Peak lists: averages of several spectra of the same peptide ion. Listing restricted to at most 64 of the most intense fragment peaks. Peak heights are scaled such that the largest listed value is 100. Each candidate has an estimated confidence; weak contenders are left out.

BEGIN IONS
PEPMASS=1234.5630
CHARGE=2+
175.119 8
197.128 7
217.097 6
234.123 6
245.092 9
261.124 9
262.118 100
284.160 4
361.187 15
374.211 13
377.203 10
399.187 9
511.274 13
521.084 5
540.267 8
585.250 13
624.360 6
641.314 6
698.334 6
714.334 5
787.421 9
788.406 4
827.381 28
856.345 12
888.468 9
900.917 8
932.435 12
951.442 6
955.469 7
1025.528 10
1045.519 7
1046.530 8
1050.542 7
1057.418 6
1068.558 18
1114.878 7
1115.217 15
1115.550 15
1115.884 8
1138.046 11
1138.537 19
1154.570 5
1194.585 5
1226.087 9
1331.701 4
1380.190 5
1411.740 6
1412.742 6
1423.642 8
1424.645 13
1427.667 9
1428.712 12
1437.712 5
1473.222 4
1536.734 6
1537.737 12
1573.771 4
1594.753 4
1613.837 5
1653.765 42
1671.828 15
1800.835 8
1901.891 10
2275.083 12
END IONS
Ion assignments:
175.119  y(1) +R
374.211  y(3) +AQ
511.274  y(4) +H
624.360  y(5) +L
787.421  y(6) +Y
888.468  y(7) +T
1025.528  y(8) +H
1154.570  y(9) +E
1427.667  y(12) +GSE
714.334  y(12)^2
1653.765  y(14) +PE
827.381  y(14)^2
1800.835  y(15) +F
900.917  y(15)^2
1901.891  y(16) +T
951.442  y(16)^2
Top candidate: LPY(sulf)ITFPEGSEEHTYLHAQR
How sure: 99%
Could also be: -
PTMs: sulfation on Y3 | Chemical formula: C109H158N28O36S | Theoretical neutral mass: 2467.1114 Da | Order not fixed by the main ion series: L1-I4, P7-E8, G9-E11, A18-Q19

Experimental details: The sample comes from Escherichia coli. The spectra were recorded with HCD fragmentation.